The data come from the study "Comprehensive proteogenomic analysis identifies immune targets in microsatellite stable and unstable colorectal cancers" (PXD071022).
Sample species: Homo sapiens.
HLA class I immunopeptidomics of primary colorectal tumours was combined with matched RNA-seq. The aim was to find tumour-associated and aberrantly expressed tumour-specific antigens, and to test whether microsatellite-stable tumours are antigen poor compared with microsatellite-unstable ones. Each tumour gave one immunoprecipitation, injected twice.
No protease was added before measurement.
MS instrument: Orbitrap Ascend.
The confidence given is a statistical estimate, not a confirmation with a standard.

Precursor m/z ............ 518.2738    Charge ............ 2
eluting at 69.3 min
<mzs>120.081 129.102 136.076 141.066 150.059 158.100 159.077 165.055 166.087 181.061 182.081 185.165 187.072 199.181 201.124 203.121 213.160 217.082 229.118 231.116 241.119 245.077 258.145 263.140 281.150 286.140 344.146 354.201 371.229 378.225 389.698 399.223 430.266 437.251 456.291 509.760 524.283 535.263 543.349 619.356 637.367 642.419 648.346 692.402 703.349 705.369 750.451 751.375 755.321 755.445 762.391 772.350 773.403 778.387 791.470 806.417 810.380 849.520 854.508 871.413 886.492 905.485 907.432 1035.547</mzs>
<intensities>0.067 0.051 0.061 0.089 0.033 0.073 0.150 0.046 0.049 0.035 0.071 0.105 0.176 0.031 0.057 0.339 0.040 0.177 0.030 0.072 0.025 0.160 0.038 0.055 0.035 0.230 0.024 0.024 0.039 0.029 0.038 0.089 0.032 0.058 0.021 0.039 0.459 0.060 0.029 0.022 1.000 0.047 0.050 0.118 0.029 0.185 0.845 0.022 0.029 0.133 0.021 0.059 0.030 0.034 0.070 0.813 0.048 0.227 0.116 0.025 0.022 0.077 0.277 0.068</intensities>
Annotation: y1 (150.059); a2 (217.082); b2 (245.077); y2 (263.140); b3 (344.146); precursor-NH3 2+ (509.760); y6 (692.402); b7 (773.403); y7 (791.470); b8 (886.492); precursor (1035.547)
Peptide: DEVSTKILM
Match confidence: high
Formula: C44H78N10O16S; Monoisotopic mass: 1034.5318 Da; Precursor error: +1.2 ppm; Share of listed intensity explained: 10%; Source protein: Structural maintenance of chromosomes protein 3 (SMC3, Q9UQE7); Location: 566-574
Probable second peptide in the scan: GEVLISRVY (2+, m/z 518.30): y1 (182.081); b2 (187.072); y2 (281.150); b3 (286.140); b4 (399.223); y3 (437.251); y4 (524.283); y5 (637.367); y6 (750.451); b7 (755.445); y7 (849.520); b8 (854.508)